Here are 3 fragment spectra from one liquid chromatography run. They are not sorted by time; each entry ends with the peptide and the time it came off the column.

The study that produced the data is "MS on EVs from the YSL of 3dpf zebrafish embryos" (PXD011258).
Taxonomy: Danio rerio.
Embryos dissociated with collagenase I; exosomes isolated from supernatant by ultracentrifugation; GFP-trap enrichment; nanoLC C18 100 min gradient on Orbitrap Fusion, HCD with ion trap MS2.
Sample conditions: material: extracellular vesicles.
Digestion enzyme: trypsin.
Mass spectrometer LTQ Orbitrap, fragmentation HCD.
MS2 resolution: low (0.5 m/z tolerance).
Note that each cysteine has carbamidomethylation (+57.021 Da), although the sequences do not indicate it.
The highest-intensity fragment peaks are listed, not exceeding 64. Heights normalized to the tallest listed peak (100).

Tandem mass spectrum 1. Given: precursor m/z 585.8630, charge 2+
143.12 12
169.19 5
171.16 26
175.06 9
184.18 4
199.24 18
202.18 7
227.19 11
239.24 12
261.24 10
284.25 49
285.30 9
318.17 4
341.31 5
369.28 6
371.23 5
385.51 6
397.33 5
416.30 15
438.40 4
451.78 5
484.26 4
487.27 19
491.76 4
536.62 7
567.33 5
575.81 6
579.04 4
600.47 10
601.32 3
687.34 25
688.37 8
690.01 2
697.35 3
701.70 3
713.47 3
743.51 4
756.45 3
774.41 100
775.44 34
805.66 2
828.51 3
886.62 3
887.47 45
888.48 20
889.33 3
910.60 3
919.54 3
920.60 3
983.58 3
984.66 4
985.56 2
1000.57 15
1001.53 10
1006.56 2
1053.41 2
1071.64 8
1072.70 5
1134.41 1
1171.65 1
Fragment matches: 175.06: y1; 416.30: y4; 487.27: y5; 600.47: y6; 687.34: y7; 774.41: y8; 887.47: y9; 1000.57: y10; 1071.64: y11; 171.16: b2; 284.25: b3; 397.33: b4; 484.26: b5; 756.45: y8-H2O; 983.58: y10-NH3; 143.12: a2; 369.28: a4; 601.32: y6 isotope; 688.37: y7 isotope; 775.44: y8 isotope; 888.48: y9 isotope; 1001.53: y10 isotope; 1072.70: y11 isotope
Sequence: VALISSLAGALR
Estimated confidence: 99%
RT (min): 104.9

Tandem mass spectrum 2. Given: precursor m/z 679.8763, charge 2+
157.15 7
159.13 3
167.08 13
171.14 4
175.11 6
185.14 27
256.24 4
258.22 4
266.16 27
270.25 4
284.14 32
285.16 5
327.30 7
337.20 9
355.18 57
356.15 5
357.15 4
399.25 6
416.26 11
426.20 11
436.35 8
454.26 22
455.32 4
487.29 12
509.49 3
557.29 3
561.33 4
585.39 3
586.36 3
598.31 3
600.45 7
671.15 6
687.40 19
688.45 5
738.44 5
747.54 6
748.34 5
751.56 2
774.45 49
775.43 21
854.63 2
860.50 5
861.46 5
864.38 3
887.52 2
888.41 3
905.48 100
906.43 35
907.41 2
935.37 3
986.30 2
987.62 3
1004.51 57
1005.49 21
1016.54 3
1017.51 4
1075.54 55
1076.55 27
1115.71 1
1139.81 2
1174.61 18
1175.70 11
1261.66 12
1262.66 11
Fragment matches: 175.11: y1; 416.26: y4; 487.29: y5; 600.45: y6; 687.40: y7; 774.45: y8; 905.48: y9; 1004.51: y10; 1075.54: y11; 1174.61: y12; 1261.66: y13; 185.14: b2; 284.14: b3; 355.18: b4; 454.26: b5; 585.39: b6; 270.25: y2-H2O; 399.25: y4-NH3; 887.52: y9-H2O; 888.41: y9-NH3; 987.62: y10-NH3; 167.08: b2-H2O; 266.16: b3-H2O; 337.20: b4-H2O; 436.35: b5-H2O; 256.24: a3; 327.30: a4; 426.20: a5; 557.29: a6; 356.15: b4 isotope; 455.32: b5 isotope; 688.45: y7 isotope; 775.43: y8 isotope; 906.43: y9 isotope; 1005.49: y10 isotope; 1076.55: y11 isotope; 1175.70: y12 isotope; 1262.66: y13 isotope
Sequence: PSVAVMSSLAGALR
Estimated confidence: 99%
RT (min): 96.4

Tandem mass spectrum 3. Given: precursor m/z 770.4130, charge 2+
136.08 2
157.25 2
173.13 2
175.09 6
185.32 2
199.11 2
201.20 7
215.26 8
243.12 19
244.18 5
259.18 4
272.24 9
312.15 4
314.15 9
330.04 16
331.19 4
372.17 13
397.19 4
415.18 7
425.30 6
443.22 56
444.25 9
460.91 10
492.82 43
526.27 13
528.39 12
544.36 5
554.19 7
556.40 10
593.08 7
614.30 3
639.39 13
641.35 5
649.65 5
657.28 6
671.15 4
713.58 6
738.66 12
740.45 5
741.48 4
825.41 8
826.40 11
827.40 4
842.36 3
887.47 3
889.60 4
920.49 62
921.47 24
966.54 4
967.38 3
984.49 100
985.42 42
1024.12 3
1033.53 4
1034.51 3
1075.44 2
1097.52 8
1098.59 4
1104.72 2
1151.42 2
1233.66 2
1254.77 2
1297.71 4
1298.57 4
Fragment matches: 175.09: y1; 272.24: y2; 554.19: y5; 641.35: y6; 740.45: y7; 887.47: y8; 984.49: y9; 492.82: y9 2+; 1097.52: y10; 1297.71: y12; 243.12: b2; 372.17: b3; 443.22: b4; 556.40: b5; 966.54: y9-H2O; 425.30: b4-H2O; 215.26: a2; 415.18: a4; 528.39: a5; 444.25: b4 isotope; 985.42: y9 isotope; 1098.59: y10 isotope; 1298.57: y12 isotope
Sequence: IEEAIPM[Oxidation]VSGPKPR
Estimated confidence: 99%
RT (min): 72.8